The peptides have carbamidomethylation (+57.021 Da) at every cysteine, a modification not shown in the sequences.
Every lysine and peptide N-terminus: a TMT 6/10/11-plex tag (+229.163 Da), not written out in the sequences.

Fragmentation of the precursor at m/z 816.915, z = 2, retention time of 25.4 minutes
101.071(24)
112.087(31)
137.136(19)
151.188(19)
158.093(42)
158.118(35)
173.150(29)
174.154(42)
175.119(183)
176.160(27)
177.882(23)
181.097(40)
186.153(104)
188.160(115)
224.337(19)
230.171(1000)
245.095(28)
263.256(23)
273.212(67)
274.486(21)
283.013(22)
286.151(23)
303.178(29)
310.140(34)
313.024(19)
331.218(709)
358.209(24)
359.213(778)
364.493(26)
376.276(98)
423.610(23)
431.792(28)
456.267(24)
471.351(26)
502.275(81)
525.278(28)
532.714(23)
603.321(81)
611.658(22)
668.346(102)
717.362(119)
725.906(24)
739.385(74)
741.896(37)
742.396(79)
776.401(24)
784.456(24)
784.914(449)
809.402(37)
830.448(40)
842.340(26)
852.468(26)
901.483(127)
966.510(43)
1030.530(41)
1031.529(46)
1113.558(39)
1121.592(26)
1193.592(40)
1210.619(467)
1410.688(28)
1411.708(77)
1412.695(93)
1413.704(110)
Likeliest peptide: EPM[+15.9949]EALNTAQGAR
Match confidence: confident, 99%
Competing matches: none found
PTMs: oxidation on M3
Backbone bonds with an ion: 10 of 12
Protein's organism: Mus musculus
Residues whose order the peaks leave open: A9-Q10, G11-A12
Peak annotations:
* 101.071 = imm(Q)
* 112.087 = imm(R-17)
* 158.093 = y_1-17
* 175.119 = y_1
* 230.171 = cleaved tag
* 286.151 = y_3-17
* 303.178 = y_3
* 331.218 = a_1
* 359.213 = b_1
* 456.267 = b_2
* 502.275 = y_5
* 603.321 = y_6
* 668.346 = b_4-64
* 717.362 = y_7
* 739.385 = b_5-64
* 784.914 = prec-64^2+
* 830.448 = y_8
* 852.468 = b_6-64
* 901.483 = y_9
* 966.510 = b_7-64
* 1030.530 = y_10
* 1031.529 = y_10 isotope
* 1113.558 = y_11-64
* 1210.619 = y_12-64

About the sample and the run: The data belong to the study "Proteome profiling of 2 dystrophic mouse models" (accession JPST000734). Derived from Mus musculus. Protein digestion was performed with trypsin. Spectra from Q Exactive, fragmentation method HCD.